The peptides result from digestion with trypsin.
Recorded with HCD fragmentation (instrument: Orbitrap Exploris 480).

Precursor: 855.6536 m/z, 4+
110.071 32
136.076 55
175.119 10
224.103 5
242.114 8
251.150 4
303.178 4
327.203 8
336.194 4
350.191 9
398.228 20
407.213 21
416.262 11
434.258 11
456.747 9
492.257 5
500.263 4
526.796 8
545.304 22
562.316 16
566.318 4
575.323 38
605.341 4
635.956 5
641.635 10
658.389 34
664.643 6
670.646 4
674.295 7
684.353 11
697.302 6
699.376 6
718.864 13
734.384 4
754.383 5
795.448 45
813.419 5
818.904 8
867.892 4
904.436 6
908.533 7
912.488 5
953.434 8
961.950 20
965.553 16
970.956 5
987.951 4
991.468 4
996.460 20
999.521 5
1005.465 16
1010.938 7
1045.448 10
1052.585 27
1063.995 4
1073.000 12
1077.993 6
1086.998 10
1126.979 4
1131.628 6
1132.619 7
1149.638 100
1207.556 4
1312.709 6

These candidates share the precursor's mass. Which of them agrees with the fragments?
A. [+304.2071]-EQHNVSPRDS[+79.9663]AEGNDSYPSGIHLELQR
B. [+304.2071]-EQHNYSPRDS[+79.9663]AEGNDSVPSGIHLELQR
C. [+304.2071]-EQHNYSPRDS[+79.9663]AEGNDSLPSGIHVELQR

Answer: A

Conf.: firm, 99%
Labelled peaks: 1149.638 y(10)+; 136.076 Imm-Y; 795.448 y(6)+; 575.323 y(10)++; 658.389 y(5)+; 110.071 Imm-H; 1052.585 y(9)+; 545.304 y(4)+; 407.213 b(4)++; 961.950 b(15)-H3PO4++; 398.228 y(6)++; 965.553 y(8)+; 1005.465 b(16)-H3PO4++; 562.316 b(2)+; 718.864 b(10)-H3PO4++; 434.258 b(1)+; 684.353 b(9)++; 416.262 y(3)+; 1045.448 b(16)-H2O++; 1086.998 b(17)-H3PO4++; 175.119 y(1)+; 456.747 b(5)++; 350.191 b(3)++; 526.796 y(9)++; 242.114 int(PSG); 818.904 b(12)-H3PO4++; 674.295 b(15)+++; 1132.619 y(10)-NH3+; 908.533 y(7)+; 1010.938 b(15)++; 699.376 b(3)+; 1131.628 y(10)-H2O+; 904.436 b(14)-H3PO4++; 1312.709 y(11)+; 754.383 b(11)-H3PO4++; 635.956 b(14)+++; 813.419 b(4)+; 912.488 b(5)+; 224.103 int(PSG-H2O); 999.521 b(6)+; 492.257 int(PSGIH); 251.150 int(IH); 500.263 b(6)++; 1207.556 b(20)-H3PO4++; 566.318 y(10)-H2O++; 867.892 b(12)++; 1126.979 b(17)-H2O++; 605.341 int(PSGIHL); 303.178 y(2)+